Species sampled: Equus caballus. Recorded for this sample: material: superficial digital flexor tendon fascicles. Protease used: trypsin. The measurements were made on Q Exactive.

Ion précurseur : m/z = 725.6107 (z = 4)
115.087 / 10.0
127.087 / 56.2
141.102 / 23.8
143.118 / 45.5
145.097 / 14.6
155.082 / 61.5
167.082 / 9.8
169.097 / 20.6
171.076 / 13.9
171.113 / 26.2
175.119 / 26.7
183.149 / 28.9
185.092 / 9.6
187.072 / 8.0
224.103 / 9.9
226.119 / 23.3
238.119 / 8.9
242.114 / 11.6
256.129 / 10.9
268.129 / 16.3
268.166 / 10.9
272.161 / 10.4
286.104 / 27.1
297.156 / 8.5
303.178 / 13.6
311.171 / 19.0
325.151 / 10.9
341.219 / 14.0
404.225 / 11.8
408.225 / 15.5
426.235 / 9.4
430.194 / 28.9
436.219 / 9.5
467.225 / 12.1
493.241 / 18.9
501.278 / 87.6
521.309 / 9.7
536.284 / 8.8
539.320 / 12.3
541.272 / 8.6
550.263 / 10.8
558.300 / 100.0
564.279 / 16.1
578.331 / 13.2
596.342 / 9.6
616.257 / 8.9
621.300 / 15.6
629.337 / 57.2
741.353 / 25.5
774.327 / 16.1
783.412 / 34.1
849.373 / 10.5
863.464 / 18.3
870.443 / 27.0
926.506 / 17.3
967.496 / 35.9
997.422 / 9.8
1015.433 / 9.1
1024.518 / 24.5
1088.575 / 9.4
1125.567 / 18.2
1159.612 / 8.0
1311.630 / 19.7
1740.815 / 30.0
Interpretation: no confident match